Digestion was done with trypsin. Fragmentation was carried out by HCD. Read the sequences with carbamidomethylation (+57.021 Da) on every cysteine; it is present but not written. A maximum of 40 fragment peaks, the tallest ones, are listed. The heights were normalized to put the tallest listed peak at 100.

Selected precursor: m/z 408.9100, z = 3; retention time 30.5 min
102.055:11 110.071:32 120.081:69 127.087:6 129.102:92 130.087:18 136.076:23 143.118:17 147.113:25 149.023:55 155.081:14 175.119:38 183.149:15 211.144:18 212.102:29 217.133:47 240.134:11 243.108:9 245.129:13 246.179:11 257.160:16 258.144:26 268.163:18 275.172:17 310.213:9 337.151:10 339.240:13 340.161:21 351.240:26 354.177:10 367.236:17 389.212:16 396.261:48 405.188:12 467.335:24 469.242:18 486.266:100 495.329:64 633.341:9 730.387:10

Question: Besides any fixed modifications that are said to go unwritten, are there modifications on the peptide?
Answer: The answer is no.

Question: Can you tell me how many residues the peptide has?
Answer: Number of residues: 11.

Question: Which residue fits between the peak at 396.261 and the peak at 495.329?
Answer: The two peaks differ by 99.068; this matches valine (V), residue mass 99.068.

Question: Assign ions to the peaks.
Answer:
147.113: y1
275.172: y2
389.212: y3
486.266: y4
633.341: y5
730.387: y6
396.261: b4
495.329: b5
129.102: y1-H2O
130.087: y1-NH3
257.160: y2-H2O
258.144: y2-NH3
469.242: y4-NH3
467.335: a5
127.087: internal GP-CO
155.081: internal GP
183.149: internal PL-CO
211.144: internal PL
212.102: internal PN
217.133: internal PF-CO
243.108: internal NQ
245.129: internal PF
310.213: internal PLV
340.161: internal PNQ
367.236: internal GPLV
120.081: Imm-F

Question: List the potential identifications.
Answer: KGPLVPFPNQK [0.99]

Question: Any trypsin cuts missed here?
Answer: The count is 1, after K1.

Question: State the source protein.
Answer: N-lysine methyltransferase KMT5A (KMT5A, Q9NQR1), residues 162 to 172.

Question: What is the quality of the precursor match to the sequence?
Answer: Taking 408.9082 as the calculated m/z, the error equals +4.5 ppm.